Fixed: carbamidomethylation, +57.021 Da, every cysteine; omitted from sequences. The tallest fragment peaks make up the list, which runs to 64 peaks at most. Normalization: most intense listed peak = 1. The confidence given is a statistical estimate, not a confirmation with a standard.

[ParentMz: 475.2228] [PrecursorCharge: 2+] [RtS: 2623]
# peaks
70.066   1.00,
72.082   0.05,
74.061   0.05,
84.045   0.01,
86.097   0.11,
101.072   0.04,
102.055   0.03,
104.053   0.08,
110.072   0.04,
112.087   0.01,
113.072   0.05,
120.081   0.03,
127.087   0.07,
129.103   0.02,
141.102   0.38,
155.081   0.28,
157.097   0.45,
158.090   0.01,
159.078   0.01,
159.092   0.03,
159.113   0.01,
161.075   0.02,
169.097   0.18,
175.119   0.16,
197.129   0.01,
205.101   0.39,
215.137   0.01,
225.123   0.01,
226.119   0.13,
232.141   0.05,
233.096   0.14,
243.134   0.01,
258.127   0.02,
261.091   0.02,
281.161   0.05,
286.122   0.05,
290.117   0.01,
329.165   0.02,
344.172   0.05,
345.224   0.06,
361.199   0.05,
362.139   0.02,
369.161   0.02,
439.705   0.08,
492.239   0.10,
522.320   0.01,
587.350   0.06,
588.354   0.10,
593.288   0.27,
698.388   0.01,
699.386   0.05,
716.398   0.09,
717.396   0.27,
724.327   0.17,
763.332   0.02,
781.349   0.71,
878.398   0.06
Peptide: APGMTMWR
Assignment confidence: confident, 99%
PTMs: none | Calculated monoisotopic mass: 948.4310 Da | Precursor mass error: +0.1 ppm | Share of listed intensity explained: 72% | Backbone bonds with an ion: 7 of 7 | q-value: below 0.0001 | Observed mass: 948.431 Da
Peaks accounted for:
70.07,immonium P
781.35,y6+
205.10,int(MT-CO)
141.10,a2+
155.08,int(PG)
593.29,y4+
169.10,b2+
724.33,y5+
175.12,y1+
233.10,int(MT)
226.12,b3+
492.24,y3+
104.05,immonium M
439.71,y7++
127.09,int(PG-CO)
878.40,y7+
344.17,y2-NH3+
286.12,int(PGM)
74.06,immonium T
361.20,y2+
159.09,immonium W
763.33,y6-H2O+
112.09,immonium R-NH3
290.12,int(GMT)
158.09,y1-NH3+

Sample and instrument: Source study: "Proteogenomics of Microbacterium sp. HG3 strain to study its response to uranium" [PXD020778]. Biological source: Microbacterium sp. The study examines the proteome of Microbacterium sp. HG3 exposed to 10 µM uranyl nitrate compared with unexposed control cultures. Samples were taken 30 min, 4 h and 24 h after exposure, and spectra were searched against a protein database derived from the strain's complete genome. Sample conditions: strain: HG3. The protease used was trypsin. The measurements were made on Q Exactive HF.